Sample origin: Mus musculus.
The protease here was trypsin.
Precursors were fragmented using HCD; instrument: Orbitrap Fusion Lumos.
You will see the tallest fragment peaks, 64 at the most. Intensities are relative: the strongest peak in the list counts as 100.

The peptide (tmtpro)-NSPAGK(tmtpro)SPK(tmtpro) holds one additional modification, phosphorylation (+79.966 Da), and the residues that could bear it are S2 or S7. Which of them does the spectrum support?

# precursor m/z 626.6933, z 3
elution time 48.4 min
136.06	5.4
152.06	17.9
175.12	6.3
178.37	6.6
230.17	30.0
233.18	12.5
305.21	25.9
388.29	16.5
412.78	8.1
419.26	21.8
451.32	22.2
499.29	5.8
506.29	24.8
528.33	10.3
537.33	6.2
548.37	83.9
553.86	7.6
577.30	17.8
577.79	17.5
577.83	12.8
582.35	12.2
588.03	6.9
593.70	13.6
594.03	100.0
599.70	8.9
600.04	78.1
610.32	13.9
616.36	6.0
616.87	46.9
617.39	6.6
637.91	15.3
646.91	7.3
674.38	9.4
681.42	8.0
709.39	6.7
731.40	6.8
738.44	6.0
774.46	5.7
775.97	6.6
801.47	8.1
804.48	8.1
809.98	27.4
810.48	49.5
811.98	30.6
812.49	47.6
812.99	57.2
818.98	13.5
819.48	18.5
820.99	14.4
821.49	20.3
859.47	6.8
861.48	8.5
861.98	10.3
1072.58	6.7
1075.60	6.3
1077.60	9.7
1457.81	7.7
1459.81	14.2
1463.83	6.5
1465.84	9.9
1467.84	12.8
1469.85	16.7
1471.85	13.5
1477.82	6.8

The modified residue is S7: (tmtpro)-NSPAGK(tmtpro)S(ph)PK(tmtpro). The site that agrees with b(2) at 506.29, b(6) 2+ at 582.35 and b(4) at 674.38 is S7 and not S2.

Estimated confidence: secure
Peak annotations: 305.21 is tag ion; 419.26 is b(1); 451.32 is y(1); 506.29 is b(2); 548.37 is y(2); 553.86 is y(5)-H3PO4 2+; 582.35 is b(6) 2+; 594.03 is precursor-H3PO4 3+; 616.87 is b(7)-H3PO4 2+; 617.39 is y(3)-H3PO4; 637.91 is y(7)-H3PO4 2+; 674.38 is b(4); 681.42 is y(8)-H3PO4 2+; 731.40 is b(5); 1459.81 is y(8)